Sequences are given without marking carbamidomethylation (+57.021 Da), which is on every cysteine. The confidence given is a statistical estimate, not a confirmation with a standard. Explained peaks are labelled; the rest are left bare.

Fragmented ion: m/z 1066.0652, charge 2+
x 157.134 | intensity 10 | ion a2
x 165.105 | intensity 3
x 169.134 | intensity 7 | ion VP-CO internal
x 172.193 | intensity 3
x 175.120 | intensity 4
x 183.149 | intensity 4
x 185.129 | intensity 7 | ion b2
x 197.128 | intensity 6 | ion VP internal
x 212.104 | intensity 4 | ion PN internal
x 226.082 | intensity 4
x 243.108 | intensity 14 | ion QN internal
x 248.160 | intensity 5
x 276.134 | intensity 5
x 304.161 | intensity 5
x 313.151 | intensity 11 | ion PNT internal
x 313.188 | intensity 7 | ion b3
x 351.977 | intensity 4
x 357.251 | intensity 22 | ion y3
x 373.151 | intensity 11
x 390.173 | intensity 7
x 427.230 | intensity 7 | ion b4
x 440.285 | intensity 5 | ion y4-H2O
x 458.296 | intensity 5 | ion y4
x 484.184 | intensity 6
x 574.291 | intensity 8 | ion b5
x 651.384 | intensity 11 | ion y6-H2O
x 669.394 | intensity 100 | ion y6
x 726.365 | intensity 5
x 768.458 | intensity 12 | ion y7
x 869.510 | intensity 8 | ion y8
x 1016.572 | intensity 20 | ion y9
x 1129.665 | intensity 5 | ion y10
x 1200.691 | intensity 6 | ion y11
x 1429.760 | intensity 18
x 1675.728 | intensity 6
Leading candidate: ALQNFEGGNAIFTVPNTPIK
Reliability: 0.99
Mods: none; Molecular formula: C97H151N25O29; Calculated monoisotopic mass: 2130.1110 Da; Precursor error: +2.3 ppm; Explained intensity: 76%; Cleavages seen: 12 of 19; Precursor neutral mass: 2130.116 Da; Stretches of unproven order: A1-L2, E6-N9, P15-N16, P18-K20

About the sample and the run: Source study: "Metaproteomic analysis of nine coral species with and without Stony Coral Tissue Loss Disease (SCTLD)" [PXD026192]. Coral skeleton with tissue was lysed in 5% SDS by brushing and tip sonication, then reduced (DTT), alkylated (CAA) and trypsin-digested on micro S-traps; label-free bottom-up LC-MS/MS on an Orbitrap Fusion Lumos. Sample conditions: organism: Pseudodiploria clivosa; material: coral nubbin (tissue with skeleton). The digestion used trypsin. Acquisition was done on Orbitrap Fusion Lumos.